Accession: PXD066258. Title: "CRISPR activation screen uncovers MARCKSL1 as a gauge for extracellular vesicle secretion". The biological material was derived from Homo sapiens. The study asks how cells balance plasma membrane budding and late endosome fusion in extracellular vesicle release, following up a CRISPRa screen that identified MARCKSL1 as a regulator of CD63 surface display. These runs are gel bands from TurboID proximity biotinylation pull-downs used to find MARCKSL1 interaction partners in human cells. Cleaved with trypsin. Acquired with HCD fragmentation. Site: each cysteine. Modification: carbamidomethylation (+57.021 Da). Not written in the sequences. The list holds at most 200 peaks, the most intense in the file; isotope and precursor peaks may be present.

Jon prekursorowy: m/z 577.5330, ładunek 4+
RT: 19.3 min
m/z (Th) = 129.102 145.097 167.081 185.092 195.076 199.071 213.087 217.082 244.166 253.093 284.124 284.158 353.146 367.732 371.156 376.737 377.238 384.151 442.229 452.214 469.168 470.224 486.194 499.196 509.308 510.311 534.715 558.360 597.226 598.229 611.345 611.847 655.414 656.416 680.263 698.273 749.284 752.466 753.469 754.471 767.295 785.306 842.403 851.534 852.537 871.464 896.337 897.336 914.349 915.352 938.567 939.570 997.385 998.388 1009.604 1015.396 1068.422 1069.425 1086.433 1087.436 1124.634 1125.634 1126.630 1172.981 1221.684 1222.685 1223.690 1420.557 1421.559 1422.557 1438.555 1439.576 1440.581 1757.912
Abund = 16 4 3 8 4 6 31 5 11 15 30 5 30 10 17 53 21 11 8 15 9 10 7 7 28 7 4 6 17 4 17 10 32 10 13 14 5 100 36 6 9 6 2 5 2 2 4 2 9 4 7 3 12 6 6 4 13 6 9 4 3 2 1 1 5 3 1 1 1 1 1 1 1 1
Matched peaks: 244.166 y2, 558.360 y5, 655.414 y6, 752.466 y7, 376.737 y7^2, 851.534 y8, 938.567 y9, 1009.604 y10, 1124.634 y11, 1221.684 y12, 611.345 y12^2, 253.093 b2, 469.168 b4, 597.226 b5, 698.273 b6, 785.306 b7, 914.349 b8, 1015.396 b9, 1086.433 b10, 129.102 y1-H2O, 367.732 y7-H2O^2, 680.263 b6-H2O, 767.295 b7-H2O, 384.151 b7-H2O^2, 896.337 b8-H2O, 997.385 b9-H2O, 499.196 b9-H2O^2, 1068.422 b10-H2O, 534.715 b10-H2O^2, 167.081 int(PS-H2O), 185.092 int(PS), 199.071 int(TD-H2O), 213.087 int(PD), 217.082 int(TD), 284.124 int(APD), 284.158 int(SVP), 371.156 int(PDAS), 470.224 int(PDASV), 509.308 int(PPSVK), 377.238 y7^2 isotope, 510.311 int(PPSVK) isotope, 598.229 b5 isotope, 611.847 y12^2 isotope, 656.416 y6 isotope, 753.469 y7 isotope, 754.471 y7 2nd isotope, 852.537 y8 isotope, 897.336 b8-H2O isotope, 915.352 b8 isotope, 939.570 y9 isotope, 998.388 b9-H2O isotope, 1069.425 b10-H2O isotope, 1087.436 b10 isotope, 1125.634 y11 isotope, 1126.630 y11 2nd isotope, 1222.685 y12 isotope, 1223.690 y12 2nd isotope
What it could be:
1. DHTDQTSETAPDASVPPSVKPK [confident]
Modifications: none
Theoretical neutral mass: 2306.1026 Da
Precursor mass error: +0.1 ppm
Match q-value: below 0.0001
Protein: (E3-independent) E2 ubiquitin-conjugating enzyme (UBE2O, Q9C0C9)
Location: 1214-1235
Organism: Homo sapiens
Neutral mass: 2306.103 Da
Residues whose order the peaks leave open: D1-H2, T3-D4, S18-K20, P21-K22